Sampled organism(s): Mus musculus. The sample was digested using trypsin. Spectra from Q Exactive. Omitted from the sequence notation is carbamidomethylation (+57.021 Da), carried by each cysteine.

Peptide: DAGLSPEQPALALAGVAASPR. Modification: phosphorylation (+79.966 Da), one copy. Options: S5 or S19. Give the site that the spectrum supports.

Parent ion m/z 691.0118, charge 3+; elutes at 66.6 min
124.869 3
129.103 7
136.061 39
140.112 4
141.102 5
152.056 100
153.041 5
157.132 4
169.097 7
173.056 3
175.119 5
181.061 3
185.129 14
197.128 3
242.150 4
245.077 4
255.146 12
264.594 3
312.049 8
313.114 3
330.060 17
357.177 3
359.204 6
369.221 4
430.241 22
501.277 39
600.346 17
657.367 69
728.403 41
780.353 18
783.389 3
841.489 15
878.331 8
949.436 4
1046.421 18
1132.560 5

Agreement with y5 at 501.277, y7 at 657.367 and y8 at 728.403 is found for S5 but not for S19. Answer: S5 (DAGLS[Phospho]PEQPALALAGVAASPR).

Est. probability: 99%
Fragment annotation: 141.102 -> int(PA-28), 157.132 -> int(AL-28), 169.097 -> int(PA), 175.119 -> y1, 185.129 -> int(AL), 242.150 -> int(AGL), 255.146 -> y2-17, 357.177 -> b4, 359.204 -> y3, 430.241 -> y4, 501.277 -> y5, 600.346 -> y6, 657.367 -> y7, 728.403 -> y8, 780.353 -> b8-98, 841.489 -> y9, 878.331 -> b8, 1046.421 -> b10, 1132.560 -> b12-98